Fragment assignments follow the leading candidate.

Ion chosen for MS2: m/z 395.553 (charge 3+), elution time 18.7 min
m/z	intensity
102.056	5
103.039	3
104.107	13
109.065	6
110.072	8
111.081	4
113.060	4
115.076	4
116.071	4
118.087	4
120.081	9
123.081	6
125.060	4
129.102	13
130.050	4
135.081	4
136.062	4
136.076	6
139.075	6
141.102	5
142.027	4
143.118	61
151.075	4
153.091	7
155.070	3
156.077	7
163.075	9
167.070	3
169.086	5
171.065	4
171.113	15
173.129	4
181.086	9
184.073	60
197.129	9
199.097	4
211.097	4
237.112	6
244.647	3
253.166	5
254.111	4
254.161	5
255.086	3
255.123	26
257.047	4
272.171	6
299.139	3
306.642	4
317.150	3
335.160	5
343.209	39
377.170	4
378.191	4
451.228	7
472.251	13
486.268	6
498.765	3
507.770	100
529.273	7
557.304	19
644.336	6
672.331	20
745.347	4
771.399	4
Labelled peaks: y3 +PRA = 343.21, y4 +E = 472.25, y5 +G = 529.27, y7 +TD = 745.35, y8(2+) +R = 451.23, y9(2+) +L = 507.77, y10(2+) +V = 557.30, b2 +AV = 171.11, y9-18(2+) = 498.77, a2 = 143.12, int. PR = 254.16, int. LRTD = 486.27, immonium E = 102.06
Potential peptides:
- AVLRTDGEPRA - 99%
Modified residues: none
Matched intensity: 44%
Bond coverage: 7 of 10
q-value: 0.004
From protein: Cholecystokinin (Cck, P09240)
Location: 46-56
Protein's organism: Mus musculus
Observed mass: 1183.637 Da

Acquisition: Organism of origin: Mus musculus. Conditions of this sample: material: brain; strain: C57BL/KS; genotype: Lepr db/+; health: lean control; time: age 15 weeks. The peptides were analyzed without enzymatic digestion. These are HCD spectra.